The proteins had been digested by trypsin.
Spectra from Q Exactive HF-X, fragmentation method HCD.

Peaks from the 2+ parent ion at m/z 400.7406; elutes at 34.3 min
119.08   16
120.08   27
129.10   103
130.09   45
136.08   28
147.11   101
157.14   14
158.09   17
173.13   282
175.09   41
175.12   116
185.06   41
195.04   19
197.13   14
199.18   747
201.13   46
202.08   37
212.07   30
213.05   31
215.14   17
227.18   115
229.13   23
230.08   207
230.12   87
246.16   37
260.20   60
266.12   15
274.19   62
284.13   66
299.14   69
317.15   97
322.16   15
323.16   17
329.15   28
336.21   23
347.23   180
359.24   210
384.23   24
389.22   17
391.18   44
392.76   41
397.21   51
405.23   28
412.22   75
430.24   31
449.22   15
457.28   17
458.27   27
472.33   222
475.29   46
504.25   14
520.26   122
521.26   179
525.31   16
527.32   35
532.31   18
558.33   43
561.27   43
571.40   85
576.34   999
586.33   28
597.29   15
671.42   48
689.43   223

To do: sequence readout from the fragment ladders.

The precursor ion at m/z 400.7406 carries charge 2+, so its neutral mass is 799.467 Da.

y series, reading in from the C-terminus, initial value water plus a proton (19.018):
y1 175.12: +156.10 = R
y2 246.16: +71.04 = A
y3 359.24: +113.08 = L/I
y4 472.33: +113.09 = L/I
y5 571.40: +99.07 = V
Going from the last y ion to the whole peptide (MH+): 229.07 = a mass that would fit D + N

b series, N-terminal residue first, counted from a proton (1.007):
b2 230.08: +229.07 = a mass that would fit D + N
b3 329.15: +99.07 = V

Sequence with mass gaps: [229.07]VLLAR. Leu and Ile weigh the same, so both are written L.

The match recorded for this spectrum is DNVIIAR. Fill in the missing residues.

229.07 = DN (calculated 229.070)
Whole peptide: calculated 799.455 Da, measured 799.467.

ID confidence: confident
Fragment matches: y1-NH3 158.09 | y1 175.12 | a2 202.08 | b2-H2O 212.07 | b2-NH3 213.05 | y2-NH3 229.13 | b2 230.08 | y2 246.16 | b3 329.15 | y3 359.24 | y4 472.33 | y5 571.40